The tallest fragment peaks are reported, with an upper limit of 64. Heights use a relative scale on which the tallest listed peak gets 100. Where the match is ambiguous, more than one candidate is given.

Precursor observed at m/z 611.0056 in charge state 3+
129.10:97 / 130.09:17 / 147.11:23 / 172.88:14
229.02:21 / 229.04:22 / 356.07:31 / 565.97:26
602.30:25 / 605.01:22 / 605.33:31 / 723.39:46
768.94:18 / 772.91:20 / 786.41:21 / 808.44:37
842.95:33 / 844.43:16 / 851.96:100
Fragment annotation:
| m/z | ion |
|---|---|
| 147.11 | y1 +K |
| 723.39 | y12 2+ |
| 772.91 | y13 2+ +V |
| 808.44 | y14 2+ +A |
| 851.96 | y15 2+ +S |
| 786.41 | b14 2+ |
| 842.95 | b15 2+ +L |
| 129.10 | y1-H2O |
| 130.09 | y1-NH3 |
| 605.01 | precursor-H2O 3+ |
| 605.33 | precursor-NH3 3+ |
Rank 1: KSAVSDKQDRLNQTLK - 90%
Chemical formula: C76H135N25O27
Theoretical neutral mass: 1829.9959 Da
Precursor mass error: -0.5 ppm
Explained intensity: 72%
Bonds covered: 6 of 15
Observed mass: 1829.995 Da
Residues the ladder does not order: S5-T14

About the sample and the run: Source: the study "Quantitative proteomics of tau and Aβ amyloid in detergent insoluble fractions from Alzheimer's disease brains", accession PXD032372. The sample was prepared from Homo sapiens. Sample details: material: frontal cortex; clinical group: Alzheimer's disease. Digestion of the proteins employed Lys-N. MS2 spectra: HCD, acquired on Orbitrap Eclipse.